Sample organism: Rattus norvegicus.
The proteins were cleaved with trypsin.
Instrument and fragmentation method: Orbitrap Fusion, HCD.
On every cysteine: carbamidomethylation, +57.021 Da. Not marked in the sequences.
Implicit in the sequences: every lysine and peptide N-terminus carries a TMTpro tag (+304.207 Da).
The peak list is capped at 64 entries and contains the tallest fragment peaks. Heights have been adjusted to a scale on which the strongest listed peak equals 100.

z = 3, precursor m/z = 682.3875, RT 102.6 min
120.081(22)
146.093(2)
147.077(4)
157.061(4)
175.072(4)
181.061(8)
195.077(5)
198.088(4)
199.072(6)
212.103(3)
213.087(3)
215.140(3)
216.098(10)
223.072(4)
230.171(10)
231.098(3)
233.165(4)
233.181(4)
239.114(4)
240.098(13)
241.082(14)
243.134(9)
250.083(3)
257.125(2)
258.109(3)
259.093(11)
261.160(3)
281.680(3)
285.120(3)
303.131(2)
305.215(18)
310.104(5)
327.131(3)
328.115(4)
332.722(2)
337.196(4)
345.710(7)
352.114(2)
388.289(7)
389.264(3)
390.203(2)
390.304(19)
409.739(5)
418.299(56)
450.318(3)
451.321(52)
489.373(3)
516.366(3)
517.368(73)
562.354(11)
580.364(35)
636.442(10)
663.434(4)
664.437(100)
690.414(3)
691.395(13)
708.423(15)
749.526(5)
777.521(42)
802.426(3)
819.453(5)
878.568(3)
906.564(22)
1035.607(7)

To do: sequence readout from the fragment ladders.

The precursor has m/z 682.3875 and charge 3+, which gives a neutral mass of 2044.141 Da.

Reading from the C-terminal end, the y series starts at water plus a proton (19.018):
y1 451.321: +432.303 = K(+304.21)
y2 580.364: +129.043 = E
y3 708.423: +128.059 = Q
MH+ minus the last y ion: 1336.72 = an unassigned stretch

b series read N-terminus first; origin at a proton (1.007):
b1 418.299: +417.292 = L/I with the terminal +304.21
b2 517.368: +99.069 = V
b3 664.437: +147.069 = F
b4 777.521: +113.084 = L/I
b5 906.564: +129.043 = E
b6 1035.607: +129.043 = E

Joining the ladders at b 1035.607 and y 708.423: 302.13 = an unassigned stretch

Together the steps give LVFLEE{302.13}QEK, with each open stretch written as its mass. Read L as L or I.

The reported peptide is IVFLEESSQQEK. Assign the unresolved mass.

302.13 = SSQ (calculated 302.123)
Peptide mass: 2044.134 Da (calculated).

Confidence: firm
Peak labels: 664.437 [b3], 517.368 [b2], 418.299 [b1], 451.321 [y1], 777.521 [b4], 580.364 [y2], 120.081 [imm F], 906.564 [b5], 390.304 [a1], 305.215 [tag ion], 708.423 [y3], 241.082 [internal-EE-H2O], 691.395 [y3-NH3], 240.098 [internal-QE-H2O], 259.093 [internal-EE], 562.354 [y2-H2O], 636.442 [a3], 216.098 [internal-SQ], 243.134 [internal-LE], 1035.607 [b6], 345.710 [y3-H2O 2+], 819.453 [y4-NH3], 749.526 [a4], 409.739 [y4-H2O 2+], 157.061 [internal-SS-H2O], 233.165 [internal-FL-CO], 147.077 [internal-SS-CO], 175.072 [internal-SS], 198.088 [internal-SQ-H2O], 489.373 [a2], 690.414 [y3-H2O], 261.160 [internal-FL], 231.098 [internal-EE-CO], 215.140 [internal-LE-CO], 878.568 [a5], 285.120 [internal-SSQ-H2O], 258.109 [internal-QE], 281.680 [y2-H2O 2+], 303.131 [internal-SSQ], 257.125 [internal-QQ], 390.203 [internal-FLE]